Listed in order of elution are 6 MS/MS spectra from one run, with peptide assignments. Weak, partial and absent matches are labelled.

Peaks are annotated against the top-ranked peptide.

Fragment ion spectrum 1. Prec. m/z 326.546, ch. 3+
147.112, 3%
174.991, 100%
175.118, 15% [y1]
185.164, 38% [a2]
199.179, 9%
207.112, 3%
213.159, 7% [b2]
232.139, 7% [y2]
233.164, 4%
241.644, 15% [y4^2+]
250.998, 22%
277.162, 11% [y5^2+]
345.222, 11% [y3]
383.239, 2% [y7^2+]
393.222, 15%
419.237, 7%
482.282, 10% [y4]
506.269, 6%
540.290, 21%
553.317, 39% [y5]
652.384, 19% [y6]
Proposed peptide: VIIVAHLGR (prob. 0.95)
Share of listed intensity explained: 48%

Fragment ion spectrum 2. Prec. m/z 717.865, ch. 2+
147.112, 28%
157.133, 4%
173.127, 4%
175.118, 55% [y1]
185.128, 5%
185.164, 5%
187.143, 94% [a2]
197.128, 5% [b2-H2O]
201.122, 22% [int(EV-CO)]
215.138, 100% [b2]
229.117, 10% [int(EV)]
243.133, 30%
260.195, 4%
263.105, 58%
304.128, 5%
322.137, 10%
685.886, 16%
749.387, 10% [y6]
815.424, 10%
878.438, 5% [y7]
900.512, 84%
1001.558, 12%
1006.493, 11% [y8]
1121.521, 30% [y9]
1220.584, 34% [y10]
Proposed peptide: TIVDQQ(+0.98)FEVAQR (prob. 0.80); or TIVDQQFEVAQ(+0.98)R (prob. 0.10); or TIVDQ(+0.98)QFEVAQR (prob. 0.05)
The peaks do not settle the modification site.

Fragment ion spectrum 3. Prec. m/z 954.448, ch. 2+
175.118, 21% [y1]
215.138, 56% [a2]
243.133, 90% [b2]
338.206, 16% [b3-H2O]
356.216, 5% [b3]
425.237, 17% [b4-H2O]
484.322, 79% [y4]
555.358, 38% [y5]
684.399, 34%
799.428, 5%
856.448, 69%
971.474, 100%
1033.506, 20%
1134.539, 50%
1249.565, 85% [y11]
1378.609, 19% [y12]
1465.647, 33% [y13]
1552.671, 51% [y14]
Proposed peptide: ELLSSQ(+0.98)EYDGDN(+0.98)APVIR (prob. 0.99)
Share of listed intensity explained: 65%

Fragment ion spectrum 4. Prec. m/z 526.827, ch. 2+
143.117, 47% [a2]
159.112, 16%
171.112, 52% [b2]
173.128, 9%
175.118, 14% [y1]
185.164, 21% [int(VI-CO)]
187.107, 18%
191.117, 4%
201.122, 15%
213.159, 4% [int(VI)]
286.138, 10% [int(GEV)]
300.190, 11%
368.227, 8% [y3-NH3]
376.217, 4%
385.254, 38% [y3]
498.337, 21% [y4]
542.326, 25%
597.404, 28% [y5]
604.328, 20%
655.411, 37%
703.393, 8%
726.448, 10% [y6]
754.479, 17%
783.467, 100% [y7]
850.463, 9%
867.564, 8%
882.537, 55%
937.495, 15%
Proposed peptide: AVPGEVIPIR picked at isotope +2 (prob. 0.90)
Share of listed intensity explained: 57%

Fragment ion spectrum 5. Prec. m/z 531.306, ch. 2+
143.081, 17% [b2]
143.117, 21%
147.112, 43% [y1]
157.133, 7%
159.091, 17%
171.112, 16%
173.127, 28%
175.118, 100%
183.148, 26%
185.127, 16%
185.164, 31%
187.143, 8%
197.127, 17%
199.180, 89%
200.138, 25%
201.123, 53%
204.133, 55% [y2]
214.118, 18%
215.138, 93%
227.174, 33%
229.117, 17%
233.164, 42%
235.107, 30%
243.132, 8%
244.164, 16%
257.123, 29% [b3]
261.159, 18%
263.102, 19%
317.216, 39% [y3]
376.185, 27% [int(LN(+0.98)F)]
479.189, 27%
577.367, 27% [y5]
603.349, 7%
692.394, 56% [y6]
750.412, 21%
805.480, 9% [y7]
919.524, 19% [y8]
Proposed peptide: AANLN(+0.98)FLIGK (prob. 0.99)
Share of listed intensity explained: 29%

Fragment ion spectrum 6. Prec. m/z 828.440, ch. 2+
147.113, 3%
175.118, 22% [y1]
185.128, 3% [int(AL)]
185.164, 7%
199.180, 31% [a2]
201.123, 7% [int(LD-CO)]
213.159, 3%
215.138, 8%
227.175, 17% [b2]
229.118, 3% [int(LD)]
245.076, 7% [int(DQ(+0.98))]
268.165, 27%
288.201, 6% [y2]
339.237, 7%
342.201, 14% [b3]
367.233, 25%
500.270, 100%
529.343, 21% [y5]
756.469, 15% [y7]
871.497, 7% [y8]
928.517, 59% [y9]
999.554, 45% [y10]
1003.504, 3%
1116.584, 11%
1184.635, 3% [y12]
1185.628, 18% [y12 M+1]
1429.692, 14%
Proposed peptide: LLDQ(+0.98)GQAGDNIGALLR picked at isotope +1 (prob. 0.30); or LLDQGQ(+0.98)AGDNIGALLR picked at isotope +1 (prob. 0.30); or LLDQ(+0.98)GQ(+0.98)AGDNIGALLR (prob. 0.25)
A deamidated peptide is hard to tell from a heavier isotope of the unmodified one.

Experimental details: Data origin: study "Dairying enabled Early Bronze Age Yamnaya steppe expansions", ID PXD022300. Digestion: trypsin. The measurements were made on Q Exactive HF.